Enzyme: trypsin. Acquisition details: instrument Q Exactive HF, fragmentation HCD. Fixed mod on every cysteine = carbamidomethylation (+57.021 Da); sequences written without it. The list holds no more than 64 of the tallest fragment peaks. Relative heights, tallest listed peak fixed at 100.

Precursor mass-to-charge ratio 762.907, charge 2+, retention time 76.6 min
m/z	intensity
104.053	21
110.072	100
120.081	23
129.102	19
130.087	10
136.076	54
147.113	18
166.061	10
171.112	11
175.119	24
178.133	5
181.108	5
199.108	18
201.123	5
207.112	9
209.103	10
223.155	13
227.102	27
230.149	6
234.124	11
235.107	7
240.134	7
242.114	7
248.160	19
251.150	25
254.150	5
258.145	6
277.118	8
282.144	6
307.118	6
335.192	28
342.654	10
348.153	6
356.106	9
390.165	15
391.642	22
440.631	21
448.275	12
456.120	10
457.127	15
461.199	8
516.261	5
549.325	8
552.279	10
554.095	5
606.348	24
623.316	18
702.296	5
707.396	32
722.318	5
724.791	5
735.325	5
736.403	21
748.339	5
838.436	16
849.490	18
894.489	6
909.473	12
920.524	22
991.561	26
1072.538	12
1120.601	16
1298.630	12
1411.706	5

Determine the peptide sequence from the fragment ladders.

The 2+ precursor ion, m/z 762.907, has neutral mass 1523.799 Da.

y series, C-terminal residue first, counted from water plus a proton (19.018):
y1 175.119: +156.101 = R
y 552.279: +377.160 = a gap, not read here
y 623.316: +71.037 = A
y 736.403: +113.087 = L/I
y 849.490: +113.087 = L/I
y 920.524: +71.034 = A
y 991.561: +71.037 = A
y 1120.601: +129.040 = E
y 1411.706: +291.105 = a gap that could be Q + Y
What is left from the last y ion to MH+: 113.10 = L/I

The b series is read from the N-terminus and starts from a proton (1.007):
b2 171.112: +170.105 = a gap that could be A + V, or G + L/I
b3 258.145: +87.033 = S

Joining the ladders at b 171.112 and y 1411.706: 57.00 = G
Joining the ladders at b 258.145 and y 1120.601: 147.07 = F

What the steps support is LGSFEAALLA[377.160]R; they leave the rest open. Each L may be isoleucine.

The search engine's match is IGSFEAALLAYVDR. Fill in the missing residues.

- YVD: calculated 377.159, observed 377.160
The whole peptide comes to 1523.798 Da, against 1523.799 measured.

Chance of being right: 99%
Fragment assignments: 120.081: F immonium | 136.076: Y immonium | 171.112: b2 | 175.119: y1 | 230.149: a3 | 240.134: b3-H2O | 258.145: b3 | 552.279: y4 | 623.316: y5 | 736.403: y6 | 849.490: y7 | 920.524: y8 | 991.561: y9 | 1120.601: y10 | 1411.706: y13